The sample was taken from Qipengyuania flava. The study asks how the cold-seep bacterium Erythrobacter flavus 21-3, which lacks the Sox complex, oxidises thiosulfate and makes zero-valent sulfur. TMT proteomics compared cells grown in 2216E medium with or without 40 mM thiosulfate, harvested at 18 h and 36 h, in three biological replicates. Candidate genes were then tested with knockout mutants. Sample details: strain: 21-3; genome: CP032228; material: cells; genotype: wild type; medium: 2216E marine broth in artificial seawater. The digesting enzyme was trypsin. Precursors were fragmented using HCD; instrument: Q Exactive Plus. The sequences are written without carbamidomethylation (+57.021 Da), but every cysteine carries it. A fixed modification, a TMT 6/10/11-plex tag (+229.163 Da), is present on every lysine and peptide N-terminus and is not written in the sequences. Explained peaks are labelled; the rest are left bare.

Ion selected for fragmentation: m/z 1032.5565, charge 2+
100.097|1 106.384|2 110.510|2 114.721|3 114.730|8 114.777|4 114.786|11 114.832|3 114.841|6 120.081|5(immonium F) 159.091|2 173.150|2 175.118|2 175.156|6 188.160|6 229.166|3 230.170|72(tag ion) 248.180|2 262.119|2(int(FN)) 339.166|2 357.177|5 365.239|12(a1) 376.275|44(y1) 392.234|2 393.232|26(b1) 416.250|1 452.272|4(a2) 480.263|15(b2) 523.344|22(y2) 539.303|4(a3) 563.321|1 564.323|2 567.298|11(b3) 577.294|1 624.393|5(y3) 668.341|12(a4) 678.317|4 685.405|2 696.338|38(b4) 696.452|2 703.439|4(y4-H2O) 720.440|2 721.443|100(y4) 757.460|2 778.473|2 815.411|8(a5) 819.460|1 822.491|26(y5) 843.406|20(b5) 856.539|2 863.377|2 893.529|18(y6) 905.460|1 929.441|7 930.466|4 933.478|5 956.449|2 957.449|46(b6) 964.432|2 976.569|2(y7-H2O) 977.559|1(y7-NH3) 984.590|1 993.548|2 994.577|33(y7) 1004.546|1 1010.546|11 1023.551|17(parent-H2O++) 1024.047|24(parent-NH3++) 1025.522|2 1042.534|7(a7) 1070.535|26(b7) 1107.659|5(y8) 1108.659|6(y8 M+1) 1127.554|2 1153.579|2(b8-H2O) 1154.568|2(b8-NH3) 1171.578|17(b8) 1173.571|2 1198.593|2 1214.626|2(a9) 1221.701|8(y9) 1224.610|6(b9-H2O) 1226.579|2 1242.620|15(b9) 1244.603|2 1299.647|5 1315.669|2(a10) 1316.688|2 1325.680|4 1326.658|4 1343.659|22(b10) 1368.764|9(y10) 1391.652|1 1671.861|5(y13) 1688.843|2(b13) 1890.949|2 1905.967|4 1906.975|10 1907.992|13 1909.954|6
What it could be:
1. YSSEFNITATPTFK (almost certain)
Mods: only the fixed ones | Molecular formula: C90[13C]8H148N18[15N]2O28 | Precursor mass error: +0.2 ppm | Explained intensity: 78% | Backbone bonds with an ion: 13 of 13 | Organism: Qipengyuania flava | Observed mass: 2063.098 Da | Residues whose order the peaks leave open: none